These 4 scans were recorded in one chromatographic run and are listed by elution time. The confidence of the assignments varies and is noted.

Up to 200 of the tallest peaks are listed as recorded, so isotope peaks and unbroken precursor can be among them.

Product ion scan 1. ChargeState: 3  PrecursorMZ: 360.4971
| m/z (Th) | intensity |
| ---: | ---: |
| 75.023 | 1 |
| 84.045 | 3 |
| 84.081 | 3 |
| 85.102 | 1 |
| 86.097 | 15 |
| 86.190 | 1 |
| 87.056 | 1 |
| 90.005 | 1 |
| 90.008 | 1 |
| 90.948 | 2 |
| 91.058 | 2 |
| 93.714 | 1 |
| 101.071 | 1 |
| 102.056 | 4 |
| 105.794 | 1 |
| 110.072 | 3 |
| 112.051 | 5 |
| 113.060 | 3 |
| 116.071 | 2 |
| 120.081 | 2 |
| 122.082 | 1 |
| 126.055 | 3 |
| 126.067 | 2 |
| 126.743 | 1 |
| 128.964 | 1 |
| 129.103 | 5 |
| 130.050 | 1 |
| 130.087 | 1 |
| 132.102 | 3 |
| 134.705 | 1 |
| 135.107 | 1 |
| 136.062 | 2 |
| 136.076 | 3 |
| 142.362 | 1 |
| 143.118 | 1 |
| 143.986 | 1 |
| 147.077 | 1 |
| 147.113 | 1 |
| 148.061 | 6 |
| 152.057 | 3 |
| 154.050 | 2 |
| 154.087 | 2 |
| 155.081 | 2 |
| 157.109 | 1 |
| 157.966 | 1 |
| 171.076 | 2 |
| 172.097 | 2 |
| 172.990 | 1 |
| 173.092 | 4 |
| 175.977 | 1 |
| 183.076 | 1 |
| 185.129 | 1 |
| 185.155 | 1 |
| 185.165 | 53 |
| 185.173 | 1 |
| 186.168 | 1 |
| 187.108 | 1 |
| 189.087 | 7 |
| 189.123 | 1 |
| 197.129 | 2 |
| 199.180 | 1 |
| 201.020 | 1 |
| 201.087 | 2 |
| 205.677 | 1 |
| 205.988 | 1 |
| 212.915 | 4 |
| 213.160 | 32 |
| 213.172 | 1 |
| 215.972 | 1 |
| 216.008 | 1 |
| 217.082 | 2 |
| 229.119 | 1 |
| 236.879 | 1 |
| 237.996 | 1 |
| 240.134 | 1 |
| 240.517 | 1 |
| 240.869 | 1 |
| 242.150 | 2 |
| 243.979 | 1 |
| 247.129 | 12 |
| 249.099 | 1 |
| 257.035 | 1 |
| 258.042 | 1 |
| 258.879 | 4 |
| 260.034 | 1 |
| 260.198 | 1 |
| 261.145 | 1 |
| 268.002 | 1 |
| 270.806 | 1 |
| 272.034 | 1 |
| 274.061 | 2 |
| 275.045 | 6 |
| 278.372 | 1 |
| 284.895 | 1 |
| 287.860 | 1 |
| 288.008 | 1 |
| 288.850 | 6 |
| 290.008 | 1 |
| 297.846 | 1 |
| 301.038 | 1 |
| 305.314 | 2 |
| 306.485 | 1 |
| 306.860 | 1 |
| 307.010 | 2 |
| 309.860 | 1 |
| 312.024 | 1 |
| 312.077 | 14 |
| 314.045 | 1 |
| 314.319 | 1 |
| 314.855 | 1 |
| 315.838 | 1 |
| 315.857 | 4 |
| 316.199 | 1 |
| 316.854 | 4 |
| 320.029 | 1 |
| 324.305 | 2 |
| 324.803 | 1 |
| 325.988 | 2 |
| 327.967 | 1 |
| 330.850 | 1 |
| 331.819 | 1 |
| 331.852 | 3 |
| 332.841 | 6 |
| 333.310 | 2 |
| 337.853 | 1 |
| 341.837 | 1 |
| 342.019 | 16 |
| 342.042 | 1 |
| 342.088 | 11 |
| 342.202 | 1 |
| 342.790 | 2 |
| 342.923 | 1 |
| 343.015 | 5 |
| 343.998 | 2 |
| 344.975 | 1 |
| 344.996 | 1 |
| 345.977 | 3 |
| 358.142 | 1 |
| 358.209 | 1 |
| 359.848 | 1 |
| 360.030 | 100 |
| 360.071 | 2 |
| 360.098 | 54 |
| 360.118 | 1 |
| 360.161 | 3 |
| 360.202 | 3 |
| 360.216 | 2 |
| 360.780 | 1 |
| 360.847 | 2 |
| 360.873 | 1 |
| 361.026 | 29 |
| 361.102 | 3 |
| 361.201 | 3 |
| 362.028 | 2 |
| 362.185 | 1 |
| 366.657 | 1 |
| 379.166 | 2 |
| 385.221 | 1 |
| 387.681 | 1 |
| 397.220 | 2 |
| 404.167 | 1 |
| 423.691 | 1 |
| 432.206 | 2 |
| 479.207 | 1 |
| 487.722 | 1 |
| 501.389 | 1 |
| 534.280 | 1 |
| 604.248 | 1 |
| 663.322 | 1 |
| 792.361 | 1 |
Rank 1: SEAEEHHQL
Probability: 0.90
PTMs: none | Protein match: Dual specificity protein kinase CLK2 (CLK2, P49760)
Marked peaks: y1 (132.102), y3 (397.220), y4 (534.280), y5 (663.322), y6 (792.361), y7++ (432.206), b2 (217.082), y2-H2O (242.150), y6-H2O++ (387.681), y7-NH3++ (423.691), y8-H2O++ (487.722), a2 (189.087), immonium E-H2O (84.045), immonium L/I (86.097), immonium Q (101.071), immonium E (102.056), immonium H (110.072)

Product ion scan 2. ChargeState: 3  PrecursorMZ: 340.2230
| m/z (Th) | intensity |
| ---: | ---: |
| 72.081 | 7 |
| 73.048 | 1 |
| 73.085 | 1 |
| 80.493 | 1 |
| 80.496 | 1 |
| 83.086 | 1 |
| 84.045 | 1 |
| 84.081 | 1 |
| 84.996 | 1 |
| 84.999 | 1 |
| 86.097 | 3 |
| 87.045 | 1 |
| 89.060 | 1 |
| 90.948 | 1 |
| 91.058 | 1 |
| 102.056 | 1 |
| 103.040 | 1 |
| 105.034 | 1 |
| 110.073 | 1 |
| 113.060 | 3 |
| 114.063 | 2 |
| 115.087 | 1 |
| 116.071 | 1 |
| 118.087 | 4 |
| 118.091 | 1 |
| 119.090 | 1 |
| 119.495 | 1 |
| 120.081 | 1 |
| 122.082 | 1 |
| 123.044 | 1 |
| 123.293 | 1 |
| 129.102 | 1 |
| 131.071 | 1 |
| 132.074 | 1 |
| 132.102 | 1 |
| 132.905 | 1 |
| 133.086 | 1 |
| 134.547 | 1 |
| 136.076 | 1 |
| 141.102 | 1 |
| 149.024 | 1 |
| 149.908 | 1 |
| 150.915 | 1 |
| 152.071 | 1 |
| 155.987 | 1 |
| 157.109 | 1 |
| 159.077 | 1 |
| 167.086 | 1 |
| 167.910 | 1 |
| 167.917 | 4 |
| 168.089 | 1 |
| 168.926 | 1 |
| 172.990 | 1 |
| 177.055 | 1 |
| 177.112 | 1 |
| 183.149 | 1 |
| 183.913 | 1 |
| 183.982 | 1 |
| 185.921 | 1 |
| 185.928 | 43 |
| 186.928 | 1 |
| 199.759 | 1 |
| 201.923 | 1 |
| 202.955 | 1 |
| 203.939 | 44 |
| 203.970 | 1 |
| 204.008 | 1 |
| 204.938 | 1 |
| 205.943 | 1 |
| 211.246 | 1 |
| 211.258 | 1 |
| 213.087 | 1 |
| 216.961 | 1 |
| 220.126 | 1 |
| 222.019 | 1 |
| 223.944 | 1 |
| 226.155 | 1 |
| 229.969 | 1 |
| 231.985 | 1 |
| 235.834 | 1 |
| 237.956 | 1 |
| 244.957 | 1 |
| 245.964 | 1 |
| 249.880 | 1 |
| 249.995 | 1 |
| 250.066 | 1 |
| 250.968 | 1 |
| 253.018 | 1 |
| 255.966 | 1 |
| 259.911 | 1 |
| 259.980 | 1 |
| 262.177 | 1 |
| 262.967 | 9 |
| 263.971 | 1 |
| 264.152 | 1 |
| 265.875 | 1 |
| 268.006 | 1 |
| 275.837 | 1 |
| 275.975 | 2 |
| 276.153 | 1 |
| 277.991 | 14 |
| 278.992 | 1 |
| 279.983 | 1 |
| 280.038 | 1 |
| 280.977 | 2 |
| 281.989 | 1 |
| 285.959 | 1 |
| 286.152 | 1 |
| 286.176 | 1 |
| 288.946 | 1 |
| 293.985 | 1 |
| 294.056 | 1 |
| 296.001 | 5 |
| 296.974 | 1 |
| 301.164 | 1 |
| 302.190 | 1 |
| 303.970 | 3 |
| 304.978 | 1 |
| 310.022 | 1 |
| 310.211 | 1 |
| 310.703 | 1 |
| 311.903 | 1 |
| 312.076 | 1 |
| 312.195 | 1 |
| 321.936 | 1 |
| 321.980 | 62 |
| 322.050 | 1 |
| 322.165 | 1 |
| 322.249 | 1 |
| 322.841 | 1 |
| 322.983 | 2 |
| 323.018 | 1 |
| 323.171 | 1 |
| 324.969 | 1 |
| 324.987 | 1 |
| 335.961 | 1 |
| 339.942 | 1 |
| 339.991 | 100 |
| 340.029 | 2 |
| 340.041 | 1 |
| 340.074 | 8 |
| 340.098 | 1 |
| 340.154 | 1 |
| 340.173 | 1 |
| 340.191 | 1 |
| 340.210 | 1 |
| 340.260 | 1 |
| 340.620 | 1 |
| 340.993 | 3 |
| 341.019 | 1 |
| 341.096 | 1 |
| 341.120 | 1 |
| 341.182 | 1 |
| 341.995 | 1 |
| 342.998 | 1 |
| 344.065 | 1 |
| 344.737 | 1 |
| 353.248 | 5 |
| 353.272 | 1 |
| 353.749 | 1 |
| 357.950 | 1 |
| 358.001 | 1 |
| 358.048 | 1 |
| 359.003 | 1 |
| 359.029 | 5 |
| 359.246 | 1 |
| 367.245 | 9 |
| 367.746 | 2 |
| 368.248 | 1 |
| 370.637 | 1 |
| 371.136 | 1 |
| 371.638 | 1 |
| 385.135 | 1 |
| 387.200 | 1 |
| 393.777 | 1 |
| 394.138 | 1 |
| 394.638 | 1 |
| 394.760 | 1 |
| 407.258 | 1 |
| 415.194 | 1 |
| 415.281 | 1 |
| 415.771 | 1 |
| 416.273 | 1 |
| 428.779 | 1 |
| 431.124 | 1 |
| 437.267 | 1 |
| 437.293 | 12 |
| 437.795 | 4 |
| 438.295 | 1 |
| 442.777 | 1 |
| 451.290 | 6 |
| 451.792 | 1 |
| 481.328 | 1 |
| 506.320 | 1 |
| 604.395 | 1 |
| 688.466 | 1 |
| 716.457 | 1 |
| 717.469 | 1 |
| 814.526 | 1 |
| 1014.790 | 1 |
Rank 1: RLPRPLPAV
Probability: 0.70
Competing matches: PRIRLPPGI (0.20)
The evidence is split between these peptides.
Marked peaks (top candidate): y1 (118.087), y3 (286.176), b3 (367.245), b4++ (262.177), b5++ (310.703), b7++ (415.771), b8++ (451.290), b4-NH3 (506.320), b5-NH3++ (302.190), b6-NH3 (716.457), b7-NH3++ (407.258), b8-NH3++ (442.777), immonium V (72.081), immonium L/I (86.097), immonium V 13C (73.085), y1 13C (119.090), b3 13C (368.248), b7++ 13C (416.273), b8++ 13C (451.792)

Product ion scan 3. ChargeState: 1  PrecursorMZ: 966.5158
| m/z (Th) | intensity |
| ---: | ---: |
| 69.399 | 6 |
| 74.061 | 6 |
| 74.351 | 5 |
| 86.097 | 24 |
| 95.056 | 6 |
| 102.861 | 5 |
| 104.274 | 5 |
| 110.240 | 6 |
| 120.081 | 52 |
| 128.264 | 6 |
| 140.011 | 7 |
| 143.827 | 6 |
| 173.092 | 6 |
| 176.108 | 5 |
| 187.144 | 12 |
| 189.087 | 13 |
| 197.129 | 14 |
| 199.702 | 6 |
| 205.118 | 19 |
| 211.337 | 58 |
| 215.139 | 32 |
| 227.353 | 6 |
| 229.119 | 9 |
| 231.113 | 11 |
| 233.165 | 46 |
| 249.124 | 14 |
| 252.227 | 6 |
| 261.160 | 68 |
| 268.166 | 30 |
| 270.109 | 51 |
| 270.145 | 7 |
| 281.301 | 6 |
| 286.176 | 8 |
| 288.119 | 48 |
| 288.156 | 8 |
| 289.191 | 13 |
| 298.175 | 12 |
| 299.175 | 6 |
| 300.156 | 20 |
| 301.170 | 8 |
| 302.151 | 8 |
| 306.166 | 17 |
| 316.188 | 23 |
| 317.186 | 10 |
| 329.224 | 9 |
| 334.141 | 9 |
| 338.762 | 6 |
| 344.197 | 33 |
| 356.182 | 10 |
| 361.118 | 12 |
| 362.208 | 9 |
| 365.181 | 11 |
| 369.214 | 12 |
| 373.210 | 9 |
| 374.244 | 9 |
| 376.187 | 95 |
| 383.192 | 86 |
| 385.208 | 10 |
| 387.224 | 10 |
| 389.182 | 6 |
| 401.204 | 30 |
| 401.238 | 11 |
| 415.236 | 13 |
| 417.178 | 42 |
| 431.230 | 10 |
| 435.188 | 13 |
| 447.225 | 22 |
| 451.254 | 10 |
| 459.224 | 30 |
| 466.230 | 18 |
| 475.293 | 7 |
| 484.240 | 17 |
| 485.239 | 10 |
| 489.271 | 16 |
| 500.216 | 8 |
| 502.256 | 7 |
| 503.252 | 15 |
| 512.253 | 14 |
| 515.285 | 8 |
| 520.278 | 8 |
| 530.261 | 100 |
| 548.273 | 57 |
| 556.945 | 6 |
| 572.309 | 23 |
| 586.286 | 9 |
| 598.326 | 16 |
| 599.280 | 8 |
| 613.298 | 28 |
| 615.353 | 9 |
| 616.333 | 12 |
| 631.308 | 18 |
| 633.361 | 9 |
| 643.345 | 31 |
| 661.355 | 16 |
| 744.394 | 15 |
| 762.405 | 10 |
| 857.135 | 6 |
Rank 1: FLDATLTSV
Probability: 0.98
PTMs: none | Protein match: Membrane-bound transcription factor site-2 protease (MBTPS2, O43462)
Marked peaks: y2 (205.118), y3 (306.166), b2 (261.160), b3 (376.187), b4 (447.225), b5 (548.273), b6 (661.355), b7 (762.405), y3-H2O (288.156), y4-H2O (401.238), b5-H2O (530.261), b6-H2O (643.345), b7-H2O (744.394), a2 (233.165), a5 (520.278), a6 (633.361), internal ATL-H2O (268.166), internal DAT-H2O (270.109), internal ATL (286.176), internal DAT (288.119), internal TLT-H2O (298.175), internal LDA (300.156), internal TLT (316.188), internal ATLT (387.224), internal LDAT (401.204), immonium T (74.061), immonium L/I (86.097), immonium F (120.081)

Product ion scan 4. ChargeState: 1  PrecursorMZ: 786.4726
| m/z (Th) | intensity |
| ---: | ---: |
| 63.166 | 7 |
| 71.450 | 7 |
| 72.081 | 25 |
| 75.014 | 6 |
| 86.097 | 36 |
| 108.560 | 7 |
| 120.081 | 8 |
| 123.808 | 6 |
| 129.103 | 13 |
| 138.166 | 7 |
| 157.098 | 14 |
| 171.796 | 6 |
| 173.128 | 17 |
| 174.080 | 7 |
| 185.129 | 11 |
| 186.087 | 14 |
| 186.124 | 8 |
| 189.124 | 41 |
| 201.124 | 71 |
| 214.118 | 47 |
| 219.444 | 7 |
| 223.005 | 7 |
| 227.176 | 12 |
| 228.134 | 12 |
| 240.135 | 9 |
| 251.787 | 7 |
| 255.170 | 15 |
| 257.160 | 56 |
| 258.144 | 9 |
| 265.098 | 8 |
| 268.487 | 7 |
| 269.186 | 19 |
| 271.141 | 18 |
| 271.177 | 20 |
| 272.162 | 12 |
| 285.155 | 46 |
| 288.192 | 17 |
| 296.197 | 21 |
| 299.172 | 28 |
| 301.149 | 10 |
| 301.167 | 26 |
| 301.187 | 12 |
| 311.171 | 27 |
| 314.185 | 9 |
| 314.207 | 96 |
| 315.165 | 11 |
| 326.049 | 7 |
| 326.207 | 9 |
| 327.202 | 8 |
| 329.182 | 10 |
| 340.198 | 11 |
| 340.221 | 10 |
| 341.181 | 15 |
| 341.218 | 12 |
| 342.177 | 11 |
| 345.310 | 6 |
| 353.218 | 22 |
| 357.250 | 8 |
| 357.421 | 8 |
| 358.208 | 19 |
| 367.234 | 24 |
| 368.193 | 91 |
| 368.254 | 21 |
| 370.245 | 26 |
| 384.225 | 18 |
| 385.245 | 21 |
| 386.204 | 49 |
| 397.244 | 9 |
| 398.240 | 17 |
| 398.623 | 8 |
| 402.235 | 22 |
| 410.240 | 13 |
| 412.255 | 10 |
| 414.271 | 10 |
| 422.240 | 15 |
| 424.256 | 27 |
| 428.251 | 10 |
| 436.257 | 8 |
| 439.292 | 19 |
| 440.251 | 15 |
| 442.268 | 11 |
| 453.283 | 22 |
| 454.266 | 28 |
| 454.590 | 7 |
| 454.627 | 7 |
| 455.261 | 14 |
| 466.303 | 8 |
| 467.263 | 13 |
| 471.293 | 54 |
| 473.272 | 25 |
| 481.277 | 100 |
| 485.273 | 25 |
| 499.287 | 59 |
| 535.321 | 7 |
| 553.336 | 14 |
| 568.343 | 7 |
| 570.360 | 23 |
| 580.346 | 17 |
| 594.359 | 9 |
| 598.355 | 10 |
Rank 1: SLLAGGVGL
Probability: 0.99
PTMs: none | Protein match: Transcription termination factor 2 (TTF2, Q9UNY4)
Marked peaks: y2 (189.124), y3 (288.192), y5 (402.235), y6 (473.272), b2 (201.124), b3 (314.207), b4 (385.245), b5 (442.268), b6 (499.287), b7 (598.355), y4-H2O (327.202), b4-H2O (367.234), b5-H2O (424.256), b6-H2O (481.277), b7-H2O (580.346), a2 (173.128), a4 (357.250), a5 (414.271), a6 (471.293), a7 (570.360), internal AGG (186.087), internal GGV (214.118), internal GGVG (271.141), internal AGGV (285.155), internal LAGG (299.172), immonium V (72.081), immonium L/I (86.097)

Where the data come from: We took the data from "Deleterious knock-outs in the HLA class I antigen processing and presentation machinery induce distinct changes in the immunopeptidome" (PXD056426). The specimen is from Homo sapiens. Sample details: strain: HAP1; material: cultured cells; extract: HLA class I immunopeptides (W6/32 immunoprecipitation). Digestion protocol: none (no protease). Fragment spectra were generated by HCD and measured on Q Exactive HF.